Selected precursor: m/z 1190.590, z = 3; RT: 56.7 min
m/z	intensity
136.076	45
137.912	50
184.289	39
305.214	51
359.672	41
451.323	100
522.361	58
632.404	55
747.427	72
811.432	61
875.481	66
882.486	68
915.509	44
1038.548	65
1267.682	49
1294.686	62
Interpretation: [TMTpro]-DLVDQYQQYEDASC[Carbamidomethyl]GLLSGLQAC[Carbamidomethyl]EAK[TMTpro]
P(correct): 90%
Alternative assignments: none in contention
Modified residues: a TMTpro tag on the N-terminus, carbamidomethylation on C14, carbamidomethylation on C23 and a TMTpro tag on K26
Molecular formula: C140[13C]14H243N35[15N]4O53S2
Bonds covered: 10 of 25
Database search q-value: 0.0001
Protein: Dystonin (Dst, Q91ZU6)
Residues: 3972-3997
Organism: Mus musculus
Measured neutral mass: 3568.748 Da
Stretches of unproven order: D1-V3, Y9-L17, S18-Q21, C23-E24
What each peak is:
451.32	y1
747.43	b4
882.49	y5
875.48	b5
1038.55	b6
1294.69	b8
811.43	y4
522.36	y2
632.40	b3
305.21	whole tag
1267.68	y9
136.08	Imm-Y

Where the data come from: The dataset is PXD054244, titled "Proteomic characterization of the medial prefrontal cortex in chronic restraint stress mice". The material is from Mus musculus. Proteins were cut into peptides with trypsin. Measurements were performed with Orbitrap Fusion Lumos as the instrument.